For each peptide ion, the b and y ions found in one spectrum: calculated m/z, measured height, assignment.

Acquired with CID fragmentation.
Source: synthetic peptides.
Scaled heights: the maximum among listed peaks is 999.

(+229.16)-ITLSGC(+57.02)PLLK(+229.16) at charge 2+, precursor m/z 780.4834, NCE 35
343.254 = 340 [b1], 376.276 = 460 [y1], 444.302 = 340 [b2], 489.360 = 270 [y2], 557.386 = 340 [b3], 558.836 = 70 [y8++], 602.444 = 50 [y3], 644.418 = 350 [b4]
699.497 = 999 [y4], 701.440 = 230 [b5], 859.527 = 200 [y5], 861.470 = 649 [b6], 916.549 = 500 [y6], 958.523 = 20 [b7], 1003.581 = 749 [y7], 1071.607 = 270 [b8]
1116.665 = 300 [y8], 1184.691 = 350 [b9], 1217.713 = 769 [y9]

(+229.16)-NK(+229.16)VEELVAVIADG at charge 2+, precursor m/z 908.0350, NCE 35
586.358 = 90 [b6++], 635.892 = 260 [b7++], 671.411 = 749 [b8++], 720.945 = 999 [b9++], 777.487 = 430 [b10++], 800.539 = 10 [b3], 813.006 = 250 [b11++], 870.519 = 460 [b12++]
886.488 = 20 [y9], 929.582 = 10 [b4], 1058.625 = 10 [b5], 1171.709 = 10 [b6], 1270.777 = 30 [b7], 1341.814 = 20 [b8], 1440.883 = 20 [b9]

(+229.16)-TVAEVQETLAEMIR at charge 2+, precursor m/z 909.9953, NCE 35
288.203 = 20 [y2], 331.218 = 270 [b1], 419.243 = 230 [y3], 430.286 = 370 [b2], 501.323 = 350 [b3], 548.286 = 80 [y4], 619.323 = 170 [y5], 630.366 = 999 [b4]
729.434 = 559 [b5], 732.407 = 140 [y6], 833.455 = 519 [y7], 857.493 = 370 [b6], 962.498 = 300 [y8], 986.536 = 390 [b7], 1087.583 = 190 [b8], 1090.556 = 569 [y9]
1189.625 = 689 [y10], 1200.667 = 110 [b9], 1271.704 = 170 [b10], 1318.667 = 370 [y11], 1389.704 = 599 [y12], 1400.747 = 230 [b11], 1488.773 = 340 [y13], 1531.787 = 80 [b12]
1644.872 = 100 [b13]

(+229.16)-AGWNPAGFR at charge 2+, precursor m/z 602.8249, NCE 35
175.119 = 30 [y1], 301.207 = 150 [b1], 322.187 = 20 [y2], 331.174 = 10 [y6++], 358.229 = 110 [b2], 379.209 = 70 [y3], 450.246 = 30 [y4], 544.308 = 190 [b3]
547.299 = 410 [y5], 658.351 = 999 [b4], 661.342 = 180 [y6], 755.404 = 60 [b5], 826.441 = 380 [b6], 847.421 = 130 [y7], 883.462 = 420 [b7], 904.442 = 460 [y8]
1030.531 = 270 [b8]

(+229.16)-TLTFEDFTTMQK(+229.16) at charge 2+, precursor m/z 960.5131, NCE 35
331.218 = 120 [b1], 376.276 = 170 [y1], 444.302 = 180 [b2], 504.334 = 170 [y2], 545.350 = 220 [b3], 635.375 = 190 [y3], 692.418 = 140 [b4], 736.422 = 240 [y4]
795.408 = 10 [y11++], 821.461 = 330 [b5], 837.470 = 280 [y5], 936.488 = 999 [b6], 984.539 = 889 [y6], 1083.556 = 190 [b7], 1099.566 = 340 [y7], 1184.604 = 150 [b8]
1228.608 = 280 [y8], 1285.651 = 70 [b9], 1375.677 = 290 [y9], 1416.692 = 50 [b10], 1476.724 = 270 [y10], 1544.750 = 100 [b11], 1589.808 = 140 [y11]

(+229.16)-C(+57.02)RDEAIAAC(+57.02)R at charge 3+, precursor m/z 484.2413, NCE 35
175.119 = 450 [y1], 239.116 = 50 [y4++], 273.655 = 100 [b2++], 295.658 = 200 [y5++], 331.176 = 549 [y6++], 390.201 = 100 [b1], 395.689 = 500 [b4++], 406.187 = 649 [y3]
431.208 = 599 [b5++], 453.211 = 949 [y8++], 477.224 = 999 [y4], 487.750 = 100 [b6++], 523.269 = 350 [b7++], 531.261 = 50 [y9++], 558.787 = 300 [b8++], 590.308 = 300 [y5]
638.802 = 649 [b9++], 661.345 = 450 [y6], 790.388 = 250 [y7], 905.415 = 50 [y8]

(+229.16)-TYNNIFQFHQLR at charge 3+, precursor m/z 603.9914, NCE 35
175.119 = 40 [y1], 277.164 = 90 [y4++], 288.203 = 90 [y2], 331.218 = 90 [b1], 350.698 = 70 [y5++], 414.727 = 40 [y6++], 416.262 = 260 [y3], 488.262 = 400 [y7++]
494.281 = 160 [b2], 544.804 = 100 [y8++], 553.320 = 569 [y4], 608.324 = 100 [b3], 658.847 = 20 [y10++], 697.856 = 90 [b9++], 700.389 = 589 [y5], 722.367 = 999 [b4]
740.378 = 20 [y11++], 761.886 = 260 [b10++], 818.428 = 160 [b11++], 828.448 = 649 [y6], 835.451 = 669 [b5], 975.516 = 539 [y7], 982.520 = 130 [b6], 1088.600 = 10 [y8]
1110.578 = 70 [b7], 1257.646 = 50 [b8]

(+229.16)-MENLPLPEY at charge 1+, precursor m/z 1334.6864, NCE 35
408.177 = 20 [y3], 490.253 = 110 [b2], 604.296 = 420 [b3], 618.313 = 30 [y5], 717.380 = 879 [b4], 731.397 = 10 [y6], 814.433 = 240 [b5], 927.517 = 999 [b6]
1024.570 = 20 [b7], 1153.612 = 440 [b8]

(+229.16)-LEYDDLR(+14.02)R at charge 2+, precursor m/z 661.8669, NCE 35
343.254 = 50 [b1], 345.236 = 40 [y2], 458.320 = 260 [y3], 472.297 = 190 [b2], 573.347 = 729 [y4], 574.811 = 450 [b7++], 635.360 = 140 [b3], 688.374 = 20 [y5]
750.387 = 999 [b4], 851.437 = 60 [y6], 865.414 = 639 [b5], 978.498 = 30 [b6], 980.480 = 70 [y7], 1148.615 = 300 [b7]

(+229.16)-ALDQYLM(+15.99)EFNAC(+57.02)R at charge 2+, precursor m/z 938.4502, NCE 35
529.318 = 999 [b3], 667.298 = 250 [y5], 820.440 = 250 [b5], 1347.582 = 375 [y10]

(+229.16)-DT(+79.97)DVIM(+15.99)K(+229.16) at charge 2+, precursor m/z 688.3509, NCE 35
345.197 = 210 [b1], 376.276 = 130 [y1], 516.256 = 20 [y6++], 523.311 = 200 [y2], 526.211 = 370 [b2], 636.395 = 300 [y3], 641.238 = 529 [b3], 735.464 = 480 [y4]
740.307 = 290 [b4], 850.491 = 999 [y5], 853.391 = 270 [b5], 1000.426 = 70 [b6], 1031.505 = 140 [y6]